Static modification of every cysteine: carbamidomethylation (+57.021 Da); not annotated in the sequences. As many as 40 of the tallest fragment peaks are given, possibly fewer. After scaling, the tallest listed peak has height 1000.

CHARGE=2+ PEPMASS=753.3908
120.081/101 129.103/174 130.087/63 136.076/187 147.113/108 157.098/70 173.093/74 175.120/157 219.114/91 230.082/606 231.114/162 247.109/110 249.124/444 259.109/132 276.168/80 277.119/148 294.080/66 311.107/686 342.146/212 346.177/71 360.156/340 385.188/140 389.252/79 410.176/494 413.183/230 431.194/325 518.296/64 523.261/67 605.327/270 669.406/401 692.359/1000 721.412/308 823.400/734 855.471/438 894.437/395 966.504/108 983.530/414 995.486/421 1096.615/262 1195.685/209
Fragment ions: b2 311.107, b3 410.176, y8 855.471, y9 983.530, y6 669.406, y10 1096.615, y11 1195.685, imm(Y) 136.076, y1 175.120, b2-CH4SO 247.109, y9-NH3 966.504, b3-CH4SO 346.177, b4 523.261
Potential peptides: {"YM(ox)VIQGEPNAVIR": 0.99}
PTMs: oxidation on M2
Molecular formula: C66H108N18O20S
Precursor error: -2.5 ppm
Intensity explained: 35%
Cleavages seen: 6 of 12

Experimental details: Sample conditions: organism: Arabidopsis thaliana; strain: Columbia; material: submerged culture medium; genotype: wild type; medium: B5 liquid medium with 1% sucrose; extract: Lys-C/trypsin digest. Proteins were cut into peptides with trypsin. Acquisition: HCD on Q Exactive.